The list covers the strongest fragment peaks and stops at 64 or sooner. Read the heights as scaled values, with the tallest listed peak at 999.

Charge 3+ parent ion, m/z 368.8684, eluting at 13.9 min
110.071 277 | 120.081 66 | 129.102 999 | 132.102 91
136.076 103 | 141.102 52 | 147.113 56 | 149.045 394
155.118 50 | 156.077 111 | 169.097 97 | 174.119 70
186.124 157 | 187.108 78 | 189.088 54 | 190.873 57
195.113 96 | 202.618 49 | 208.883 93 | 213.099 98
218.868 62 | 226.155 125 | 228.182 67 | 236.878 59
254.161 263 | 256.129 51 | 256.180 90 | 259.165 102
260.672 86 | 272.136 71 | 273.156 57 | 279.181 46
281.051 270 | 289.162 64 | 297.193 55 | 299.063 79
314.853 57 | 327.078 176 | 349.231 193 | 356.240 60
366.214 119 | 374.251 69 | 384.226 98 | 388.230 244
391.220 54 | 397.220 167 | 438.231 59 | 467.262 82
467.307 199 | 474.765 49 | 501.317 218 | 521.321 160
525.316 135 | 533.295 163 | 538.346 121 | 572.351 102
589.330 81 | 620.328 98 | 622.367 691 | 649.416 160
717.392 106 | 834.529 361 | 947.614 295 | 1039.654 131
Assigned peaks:
132.102 y1
533.295 y5
620.328 y6
226.155 b2
297.193 b3
384.226 b4
279.181 b3-H2O
366.214 b4-H2O
467.262 b5-H2O
Sequence: KPASTSGKSEL
Estimated confidence: high, 90%
Modifications: none; Precursor mass error: +1.0 ppm; Intensity explained: 10%; Protein match: E3 ubiquitin-protein ligase MYCBP2 (MYCBP2, O75592); Location: 2724-2734; Protein's organism: Homo sapiens; Measured neutral mass: 1103.583 Da; Residues the ladder does not order: K1-P2, G7-E10

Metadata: The sample was prepared from Homo sapiens. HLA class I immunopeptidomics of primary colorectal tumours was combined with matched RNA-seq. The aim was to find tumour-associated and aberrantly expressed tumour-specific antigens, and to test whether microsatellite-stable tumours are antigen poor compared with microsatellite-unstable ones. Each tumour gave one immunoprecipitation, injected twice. Sample conditions: material: primary tumor tissue (colon); clinical group: colorectal adenocarcinoma; extract: HLA class I peptides (W6/32 immunoprecipitation). These are peptides measured without any protease digest. Data were collected on Orbitrap Ascend.